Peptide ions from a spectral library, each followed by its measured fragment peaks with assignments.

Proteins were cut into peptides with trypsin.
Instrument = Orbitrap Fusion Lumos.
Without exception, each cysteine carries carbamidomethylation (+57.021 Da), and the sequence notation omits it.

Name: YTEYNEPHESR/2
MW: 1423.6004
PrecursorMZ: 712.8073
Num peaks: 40
102.055 3 E immonium
136.075 37 Y immonium
175.119 4 y1
192.101 19
202.086 2
203.104 3 int TE-CO
213.086 3 int TE-H2O
230.080 6
231.097 7 int TE
235.119 5 int PH
237.123 21 a2
244.092 3 int NE
247.107 34 b2-H2O
262.150 17 y2
265.118 18 b2
278.112 4 int YN
293.112 2 int EY
313.156 4 y5(2+)
315.202 7
364.161 2 int EPH
376.150 19 b3-H2O
389.141 5
391.192 8 y3
394.160 9 b3
407.156 6 int EYN
528.253 6 y4
607.293 2 y5-H2O
608.275 6 y5-NH3
625.304 100 y5
704.300 2 p-NH3(2+)
736.335 11 y6-H2O
754.346 22 y6
851.365 5 y7-NH3
868.388 47 y7
879.365 2
1014.430 5 y8-NH3
1031.452 51 y8
1142.485 13 y9-H2O
1160.493 40 y9
1261.542 15 y10
Assignment confidence: very high

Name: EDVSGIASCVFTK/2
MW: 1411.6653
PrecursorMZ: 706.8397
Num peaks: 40
147.113 9 y1
181.061 5
187.107 10 int VS
199.071 11
217.082 12 a2
227.066 28 b2-H2O
230.149 5 y2-H2O
243.133 5
245.076 67 b2
248.160 15 y2
258.145 7 int SGI
280.130 5
298.139 20
301.096 6 int ASC-H2O
319.107 8 int ASC
326.134 15 b3-H2O
327.170 6
329.181 5 int SGIA
344.144 10 b3
347.138 8 int SCV
371.119 7
395.157 13
395.229 35 y3
413.166 13 b4-H2O
418.174 8 int ASCV
452.177 17
470.187 10 b5-H2O
488.199 7 b5
494.295 14 y4
555.275 4
654.325 17 y5
741.358 44 y6
794.384 8 y7-H2O
812.395 100 y7
908.469 5
925.479 18 y8
982.500 50 y9
1051.517 7 y10-H2O
1069.532 67 y10
1168.596 10 y11
Assignment confidence: very high

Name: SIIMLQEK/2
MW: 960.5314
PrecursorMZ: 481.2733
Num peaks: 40
113.071 4
127.086 6
128.107 3
129.102 5 y1-H2O
136.075 10
147.113 6 y1
169.133 4
173.128 100 a2
175.090 4
201.123 23 b2
217.137 11 int IM-CO
221.128 10
242.150 6 int LQ
245.131 10 int IM
249.123 4
258.108 4 int QE
258.144 5 y2-H2O
260.197 5
276.154 8 y2
306.159 5
314.206 4 b3
358.215 4 int IIM
371.192 4 int LQE
373.189 6 int MLQ
386.202 7 y3-H2O
387.187 12 y3-NH3
404.213 8 y3
502.231 4 int MLQE
517.297 27 y4
549.242 4
585.369 4
615.316 3
639.357 5
648.337 39 y5
662.327 6
714.415 10
758.436 7
761.421 53 y6
802.426 5
862.442 6
Assignment confidence: very high

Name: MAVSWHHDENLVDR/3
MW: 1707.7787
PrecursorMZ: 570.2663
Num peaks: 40
104.053 25 M immonium
110.071 17 H immonium
130.068 16
141.102 4
143.118 4
159.091 9 W immonium
175.090 41 a2
175.118 19 y1
203.085 32 b2
275.125 4 int HH
302.153 4 b3
324.145 7 int WH
389.215 6 y3
411.176 11 int SWH
482.251 4
502.298 4 y4
553.284 5
555.325 6
581.280 5
616.342 9 y5
670.350 6
677.300 5
741.389 9
744.849 5 y12-H2O(2+)
745.379 19 y6
823.354 3
860.410 39 y7
870.429 8
997.468 100 y8
1066.513 9
1099.491 4
1116.514 4 y9-H2O
1134.527 78 y9
1303.580 4 y10-NH3
1320.608 17 y10
1389.617 9 y11-H2O
1407.638 64 y11
1506.706 64 y12
1560.729 5 y13-NH3
1577.743 65 y13
Assignment confidence: very high